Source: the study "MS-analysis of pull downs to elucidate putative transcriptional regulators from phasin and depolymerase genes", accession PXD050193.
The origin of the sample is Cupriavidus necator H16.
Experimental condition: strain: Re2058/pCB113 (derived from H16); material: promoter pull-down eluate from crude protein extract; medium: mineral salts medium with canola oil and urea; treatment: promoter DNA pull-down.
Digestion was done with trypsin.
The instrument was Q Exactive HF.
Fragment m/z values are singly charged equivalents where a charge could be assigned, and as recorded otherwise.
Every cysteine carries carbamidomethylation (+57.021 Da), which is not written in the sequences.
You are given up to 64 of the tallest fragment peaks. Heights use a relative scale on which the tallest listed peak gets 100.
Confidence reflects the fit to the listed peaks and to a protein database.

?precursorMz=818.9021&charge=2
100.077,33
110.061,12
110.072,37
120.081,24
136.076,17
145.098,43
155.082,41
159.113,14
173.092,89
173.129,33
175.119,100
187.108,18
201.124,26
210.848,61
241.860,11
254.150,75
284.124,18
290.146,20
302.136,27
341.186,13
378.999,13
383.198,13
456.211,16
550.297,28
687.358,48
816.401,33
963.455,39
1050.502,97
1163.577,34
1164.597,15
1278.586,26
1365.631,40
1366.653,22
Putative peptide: ATVSDLSFEHFIDR (confidence 99%)
Modifications: none
Formula: C73H109N19O24
Monoisotopic mass: 1635.7893 Da
Mass error: +0.2 ppm
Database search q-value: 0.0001
Protein: Hcp1 family type VI secretion system effector (H16_A0654, Q0KDW9)
Position in protein: 51-64
Order not fixed by the main ion series: A1-T2, F11-I12
Peak assignments:
* 110.072 = H immonium
* 120.081 = F immonium
* 145.098 = a2
* 155.082 = b2-H2O
* 159.113 = int. VS-CO
* 173.092 = b2
* 173.129 = int. TV-CO
* 175.119 = y1
* 187.108 = int. VS
* 201.124 = int. TV
* 254.150 = b3-H2O
* 284.124 = int. VSD-H2O
* 290.146 = y2
* 302.136 = int. VSD
* 341.186 = b4-H2O
* 456.211 = b5-H2O
* 550.297 = y4
* 687.358 = y5
* 816.401 = y6
* 963.455 = y7
* 1050.502 = y8
* 1163.577 = y9
* 1278.586 = y10
* 1365.631 = y11